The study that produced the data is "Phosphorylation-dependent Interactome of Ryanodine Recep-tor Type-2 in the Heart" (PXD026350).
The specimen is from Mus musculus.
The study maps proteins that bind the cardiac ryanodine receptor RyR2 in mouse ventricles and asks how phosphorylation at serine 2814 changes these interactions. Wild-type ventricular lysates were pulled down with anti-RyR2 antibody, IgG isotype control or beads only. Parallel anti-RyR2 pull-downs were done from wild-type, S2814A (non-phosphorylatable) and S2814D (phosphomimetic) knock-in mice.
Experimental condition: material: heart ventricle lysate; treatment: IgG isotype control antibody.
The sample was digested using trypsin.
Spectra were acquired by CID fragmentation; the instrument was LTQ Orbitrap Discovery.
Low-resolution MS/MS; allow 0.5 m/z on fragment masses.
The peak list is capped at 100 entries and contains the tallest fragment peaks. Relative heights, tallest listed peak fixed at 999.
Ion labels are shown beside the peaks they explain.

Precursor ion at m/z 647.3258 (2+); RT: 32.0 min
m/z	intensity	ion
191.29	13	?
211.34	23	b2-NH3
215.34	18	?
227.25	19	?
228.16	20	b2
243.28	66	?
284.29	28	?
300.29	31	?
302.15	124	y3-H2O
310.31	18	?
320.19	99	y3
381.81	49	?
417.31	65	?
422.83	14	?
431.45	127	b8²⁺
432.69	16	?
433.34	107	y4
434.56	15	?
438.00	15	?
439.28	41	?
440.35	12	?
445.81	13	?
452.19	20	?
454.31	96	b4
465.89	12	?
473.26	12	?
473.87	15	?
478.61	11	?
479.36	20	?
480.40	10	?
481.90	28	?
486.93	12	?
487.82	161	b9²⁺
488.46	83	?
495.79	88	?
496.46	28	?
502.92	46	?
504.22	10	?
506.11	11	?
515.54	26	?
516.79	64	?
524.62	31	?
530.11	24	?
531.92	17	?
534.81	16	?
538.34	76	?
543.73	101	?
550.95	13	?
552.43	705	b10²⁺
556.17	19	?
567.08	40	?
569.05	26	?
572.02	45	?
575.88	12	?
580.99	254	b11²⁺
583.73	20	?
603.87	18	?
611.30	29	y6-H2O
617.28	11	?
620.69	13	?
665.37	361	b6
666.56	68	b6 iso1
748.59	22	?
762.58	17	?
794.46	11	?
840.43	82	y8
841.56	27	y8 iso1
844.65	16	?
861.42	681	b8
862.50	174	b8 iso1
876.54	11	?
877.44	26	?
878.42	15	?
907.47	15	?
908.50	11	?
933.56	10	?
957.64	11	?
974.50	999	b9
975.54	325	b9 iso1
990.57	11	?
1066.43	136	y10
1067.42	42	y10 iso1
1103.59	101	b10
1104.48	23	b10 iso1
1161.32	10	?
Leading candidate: ARPEPNPVIEGD - 99%
Calculated monoisotopic mass: 1292.6361 Da | Precursor mass error: +0.7 ppm | Matched intensity: 75% | Bonds covered: 7 of 11 | From protein: NADH dehydrogenase [ubiquinone] 1 alpha subcomplex subunit 8 (Ndufa8, Q9DCJ5) | Neutral mass: 1292.637 Da | Peptide ends: one end was not made by the enzyme